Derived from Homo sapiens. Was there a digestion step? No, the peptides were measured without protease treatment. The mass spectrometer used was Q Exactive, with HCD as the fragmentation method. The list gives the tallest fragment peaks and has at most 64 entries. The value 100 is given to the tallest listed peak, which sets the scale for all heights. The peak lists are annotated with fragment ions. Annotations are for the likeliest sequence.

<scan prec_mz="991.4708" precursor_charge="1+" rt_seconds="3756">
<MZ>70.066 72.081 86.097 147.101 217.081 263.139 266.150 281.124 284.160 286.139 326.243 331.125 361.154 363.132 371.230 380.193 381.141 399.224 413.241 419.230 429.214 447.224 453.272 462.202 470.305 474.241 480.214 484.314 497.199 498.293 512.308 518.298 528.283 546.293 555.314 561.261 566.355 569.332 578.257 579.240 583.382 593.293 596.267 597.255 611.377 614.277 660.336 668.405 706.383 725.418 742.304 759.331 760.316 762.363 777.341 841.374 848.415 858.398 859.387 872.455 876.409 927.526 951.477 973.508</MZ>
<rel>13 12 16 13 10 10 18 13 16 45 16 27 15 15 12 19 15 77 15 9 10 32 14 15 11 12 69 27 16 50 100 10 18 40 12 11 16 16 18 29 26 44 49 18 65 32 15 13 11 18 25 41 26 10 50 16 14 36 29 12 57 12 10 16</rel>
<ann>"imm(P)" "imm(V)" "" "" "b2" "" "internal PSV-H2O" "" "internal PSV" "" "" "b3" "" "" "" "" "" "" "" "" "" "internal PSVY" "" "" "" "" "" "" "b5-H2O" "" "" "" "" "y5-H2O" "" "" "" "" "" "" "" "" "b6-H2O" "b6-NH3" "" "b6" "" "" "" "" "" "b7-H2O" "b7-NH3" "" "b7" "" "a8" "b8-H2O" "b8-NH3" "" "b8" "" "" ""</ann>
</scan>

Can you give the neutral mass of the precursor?
A neutral mass of 990.464 Da follows from (m/z − 1.00728) × 1.

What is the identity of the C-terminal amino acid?
P, that is, proline.

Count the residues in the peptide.
Peptide length = 9 residues.

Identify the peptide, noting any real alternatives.
SENPSVYVP (99%)
Probably mixed in: GEVILVGGM(+15.99)T/1 at m/z 991.52, with b3 286.139, y4 381.141, b4 399.224, y5 480.214, b5 512.308, y6 593.293, b6 611.377, y7 706.383, b8 725.418, b9 872.455